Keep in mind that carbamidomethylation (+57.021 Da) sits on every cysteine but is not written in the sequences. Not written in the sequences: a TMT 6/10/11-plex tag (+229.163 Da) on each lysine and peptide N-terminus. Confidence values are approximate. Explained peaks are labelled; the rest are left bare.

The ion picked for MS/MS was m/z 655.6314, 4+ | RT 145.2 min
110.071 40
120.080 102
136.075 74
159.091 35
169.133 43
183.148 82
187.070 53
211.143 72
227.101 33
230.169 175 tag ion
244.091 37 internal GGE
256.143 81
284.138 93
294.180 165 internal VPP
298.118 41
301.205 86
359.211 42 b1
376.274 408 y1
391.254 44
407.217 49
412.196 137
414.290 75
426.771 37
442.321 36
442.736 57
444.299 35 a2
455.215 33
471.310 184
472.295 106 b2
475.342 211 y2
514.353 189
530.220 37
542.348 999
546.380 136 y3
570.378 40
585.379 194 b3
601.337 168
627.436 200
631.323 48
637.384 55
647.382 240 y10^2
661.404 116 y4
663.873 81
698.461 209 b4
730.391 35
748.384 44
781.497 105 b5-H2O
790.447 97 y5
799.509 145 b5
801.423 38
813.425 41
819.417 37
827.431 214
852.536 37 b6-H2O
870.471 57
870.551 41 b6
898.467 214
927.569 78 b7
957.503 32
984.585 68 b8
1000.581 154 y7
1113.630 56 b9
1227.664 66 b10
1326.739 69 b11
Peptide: EIIITAGGENVPPVPIEDAVK (prob. 99%)
Elemental formula: C113[13C]8H201N25[15N]2O36 | Theoretical neutral mass: 2618.4937 Da | Error: +1.1 ppm | Intensity explained: 43% | Protein match: Long-chain-fatty-acid--CoA ligase ACSBG1 (ACSBG1, A0ABI7Z3X1) | Residues: 636-656 | Organism: Felis catus | Neutral mass: 2618.496 Da | Order not fixed by the main ion series: P12-V14, P15-I16

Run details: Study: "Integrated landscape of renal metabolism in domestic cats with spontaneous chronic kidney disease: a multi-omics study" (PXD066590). Derived from Felis catus. Digestion protease: trypsin. Spectra from Orbitrap Fusion Lumos.